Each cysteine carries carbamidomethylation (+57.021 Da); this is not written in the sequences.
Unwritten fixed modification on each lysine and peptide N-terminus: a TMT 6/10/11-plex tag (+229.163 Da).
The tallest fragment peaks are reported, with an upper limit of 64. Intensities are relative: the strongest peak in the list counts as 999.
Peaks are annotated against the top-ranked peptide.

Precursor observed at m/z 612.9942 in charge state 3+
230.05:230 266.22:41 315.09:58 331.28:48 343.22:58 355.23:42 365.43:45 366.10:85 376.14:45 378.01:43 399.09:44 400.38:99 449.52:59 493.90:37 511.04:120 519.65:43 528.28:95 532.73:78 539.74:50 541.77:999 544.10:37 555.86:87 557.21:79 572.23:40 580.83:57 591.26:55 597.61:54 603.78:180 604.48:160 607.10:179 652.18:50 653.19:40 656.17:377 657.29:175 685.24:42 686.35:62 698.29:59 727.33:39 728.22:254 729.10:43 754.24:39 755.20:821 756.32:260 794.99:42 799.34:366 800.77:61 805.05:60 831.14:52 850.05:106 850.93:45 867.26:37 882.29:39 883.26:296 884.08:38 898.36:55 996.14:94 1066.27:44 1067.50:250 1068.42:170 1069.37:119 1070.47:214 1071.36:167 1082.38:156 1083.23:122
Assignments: 399.09: y3, 528.28: y4, 728.22: y6, 799.34: y7, 400.38: y7²⁺, 898.36: y8, 1082.38: y10, 541.77: y10²⁺, 331.28: b1, 557.21: b3, 656.17: b4, 755.20: b5, 511.04: y4-NH3 or b8-H2O²⁺, 607.10: parent-H2O³⁺, 729.10: y6 isotope, 756.32: b5 isotope, 1083.23: y10 isotope
Candidate peptides: {"TPEVVPSVAAEESHR": 0.99}
Molecular formula: C76[13C]4H130N21[15N]O27; Precursor mass error: +1.5 ppm; Matched intensity: 51%; Cleavages seen: 9 of 14; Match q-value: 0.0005; Precursor neutral mass: 1835.961 Da; Residues the ladder does not order: P2-E3, P6-S7, A10-E11, S13-R15

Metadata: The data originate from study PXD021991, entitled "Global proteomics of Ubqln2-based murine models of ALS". The study's record names Homo sapiens and Mus musculus. Experimental condition: material: hippocampus; tmt channels: Ubqln2 knockout and wild type littermates mixed; method: TMT10-plex SPS-MS3, Orbitrap Fusion; fraction: 8. Cleaved with trypsin. The data were collected using CID fragmentation. Fragment m/z values are accurate only to about 0.5.